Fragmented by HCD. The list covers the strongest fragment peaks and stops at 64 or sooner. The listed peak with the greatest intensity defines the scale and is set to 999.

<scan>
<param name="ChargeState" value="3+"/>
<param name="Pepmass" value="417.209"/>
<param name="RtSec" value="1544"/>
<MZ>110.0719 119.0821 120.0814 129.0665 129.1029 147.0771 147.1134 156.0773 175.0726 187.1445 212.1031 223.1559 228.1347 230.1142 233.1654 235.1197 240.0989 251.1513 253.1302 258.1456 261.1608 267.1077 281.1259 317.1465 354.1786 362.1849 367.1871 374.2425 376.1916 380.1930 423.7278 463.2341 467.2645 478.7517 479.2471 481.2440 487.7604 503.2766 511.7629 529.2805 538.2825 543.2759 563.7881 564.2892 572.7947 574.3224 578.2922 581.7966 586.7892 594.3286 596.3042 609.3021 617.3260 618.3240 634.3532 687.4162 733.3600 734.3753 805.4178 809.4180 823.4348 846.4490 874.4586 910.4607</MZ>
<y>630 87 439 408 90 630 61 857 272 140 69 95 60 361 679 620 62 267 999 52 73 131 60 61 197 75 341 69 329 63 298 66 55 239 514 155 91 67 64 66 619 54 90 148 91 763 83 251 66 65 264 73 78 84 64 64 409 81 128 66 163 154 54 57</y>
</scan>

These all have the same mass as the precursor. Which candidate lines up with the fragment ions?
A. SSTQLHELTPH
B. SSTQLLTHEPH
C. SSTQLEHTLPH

Answer A: SSTQLHELTPH.

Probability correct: 0.99
Explained peaks: 253.1302 y2, 156.0773 y1, 110.0719 imm(H), 147.0771 a2, 235.1197 y2-H2O, 538.2825 y9++, 479.2471 y8-NH3++, 733.3600 y6, 230.1142 int. TQ, 367.1871 y6++, 423.7278 y7++, 175.0726 b2, 251.1513 int. LH, 596.3042 y5, 581.7966 y10++, 478.7517 y8-H2O++, 354.1786 y3, 481.2440 int. HELT, 846.4490 y7, 267.1077 int. HE, 223.1559 int. LH-CO, 487.7604 y8++, 572.7947 y10-H2O++, 578.2922 y5-H2O, 362.1849 int. LHE-H2O, 212.1031 int. TQ-H2O, 529.2805 y9-H2O++, 380.1930 int. LHE, 317.1465 int. STQ, 467.2645 y4